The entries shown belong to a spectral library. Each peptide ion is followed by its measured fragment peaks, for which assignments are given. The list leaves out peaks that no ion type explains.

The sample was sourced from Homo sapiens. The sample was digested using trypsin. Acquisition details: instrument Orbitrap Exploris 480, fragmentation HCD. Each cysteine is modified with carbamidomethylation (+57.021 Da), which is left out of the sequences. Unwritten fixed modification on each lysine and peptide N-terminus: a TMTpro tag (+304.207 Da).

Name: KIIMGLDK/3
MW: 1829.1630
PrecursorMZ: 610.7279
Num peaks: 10
305.214 72 tag ion
369.261 34 b1^2+
425.803 36 b2^2+
451.320 100 y1
482.346 26 b3^2+
566.347 22 y2
736.451 35 y4
737.515 16 b1
867.493 31 y5
980.578 17 y6
Confidence: 99%

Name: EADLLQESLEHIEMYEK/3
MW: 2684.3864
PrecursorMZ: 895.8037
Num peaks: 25
110.071 100 imm. H
136.076 21 imm. Y
223.155 12 internal-HI-CO
251.150 8 internal-HI
258.108 9 internal-QE
267.109 9 internal-EH
305.214 29 tag ion
380.193 10 internal-LEH
434.257 14 b1
451.320 40 y1
580.362 20 y2
620.320 35 b3
733.405 59 b4
743.425 22 y3
785.406 11 b11^2+
846.489 50 b5
874.466 15 y4
906.470 8 b13^2+
974.549 13 b6
1003.509 30 y5
1103.590 13 b7
1116.594 10 y6
1172.608 8 b8-H2O
1190.620 9 b8
1432.746 17 b10
Confidence: 99%

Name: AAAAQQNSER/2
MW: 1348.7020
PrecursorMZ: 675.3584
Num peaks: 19
112.087 24 imm. R-NH3
158.093 16 y1-NH3
175.119 100 y1
304.162 13 y2
305.215 29 tag ion
348.257 37 a1
376.251 38 b1
391.195 14 y3
447.289 31 b2
488.211 21 y4-NH3
505.238 12 y4
518.326 61 b3
589.363 46 b4
633.297 14 y5
717.422 25 b5
761.355 12 y6
832.393 12 y7
903.430 19 y8
974.469 29 y9
Confidence: 99%

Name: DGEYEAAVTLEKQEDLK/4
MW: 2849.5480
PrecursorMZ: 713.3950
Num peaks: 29
136.076 69 imm. Y
187.144 14 internal-TL-CO
201.123 7 internal-VT
215.139 8 internal-TL
293.113 21 internal-EY
305.214 18 tag ion
420.242 9 b1
451.320 35 y1
477.262 6 b2
562.351 10 internal-EK
564.404 25 y2
578.310 6 a3
606.305 100 b3
679.431 20 y3
684.921 13 y6^2+
690.410 6 internal-EKQ
741.373 6 a4
749.442 16 y7^2+
769.368 70 b4
776.484 7 internal-TLEK
805.983 10 y8^2+
808.473 13 y4
856.507 15 y9^2+
898.411 55 b5
906.042 6 y10^2+
919.507 6 y5-NH3
936.533 9 y5
969.448 36 b6
1040.485 38 b7
Confidence: 99%